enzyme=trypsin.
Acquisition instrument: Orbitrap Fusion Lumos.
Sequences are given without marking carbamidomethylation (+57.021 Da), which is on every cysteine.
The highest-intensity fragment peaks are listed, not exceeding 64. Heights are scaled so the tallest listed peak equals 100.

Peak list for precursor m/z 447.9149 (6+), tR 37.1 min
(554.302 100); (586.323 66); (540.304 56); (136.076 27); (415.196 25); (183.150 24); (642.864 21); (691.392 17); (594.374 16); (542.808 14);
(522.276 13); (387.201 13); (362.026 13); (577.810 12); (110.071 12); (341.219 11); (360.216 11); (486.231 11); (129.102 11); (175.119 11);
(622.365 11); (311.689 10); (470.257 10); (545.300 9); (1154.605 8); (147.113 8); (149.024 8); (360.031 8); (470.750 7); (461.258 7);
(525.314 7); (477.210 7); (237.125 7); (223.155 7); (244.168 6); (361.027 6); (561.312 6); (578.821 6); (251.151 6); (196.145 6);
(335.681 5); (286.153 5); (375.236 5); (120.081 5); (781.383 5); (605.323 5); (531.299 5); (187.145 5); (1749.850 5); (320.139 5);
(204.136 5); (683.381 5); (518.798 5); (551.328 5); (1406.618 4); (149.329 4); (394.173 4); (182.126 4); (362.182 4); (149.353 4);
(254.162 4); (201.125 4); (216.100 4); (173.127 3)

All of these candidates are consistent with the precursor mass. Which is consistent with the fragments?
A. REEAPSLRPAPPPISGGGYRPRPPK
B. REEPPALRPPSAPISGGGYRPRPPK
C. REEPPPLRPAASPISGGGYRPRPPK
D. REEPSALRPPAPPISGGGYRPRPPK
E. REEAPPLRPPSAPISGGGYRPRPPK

Answer: A (REEAPSLRPAPPPISGGGYRPRPPK). In terms of matched b and y ions, the counts are 14 for A, 11 for B, 11 for C, 12 for D and 12 for E.

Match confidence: almost certain
Assigned peaks: 147.11 (y1) | 244.17 (y2) | 341.22 (y3) | 594.37 (y5) | 542.81 (y10 2+) | 586.32 (y11 2+) | 642.86 (y12 2+) | 691.39 (y13 2+) | 461.26 (y13 3+) | 286.15 (b2) | 415.20 (b3) | 486.23 (b4) | 470.26 (b8 2+) | 554.30 (b10 2+) | 129.10 (y1-H2O) | 1154.61 (y11-NH3) | 577.81 (y11-NH3 2+) | 545.30 (b10-H2O 2+) | 387.20 (a3) | 201.13 (internal SL) | 254.16 (internal RP) | 622.37 (internal PSLRPA) | 136.08 (imm(Y))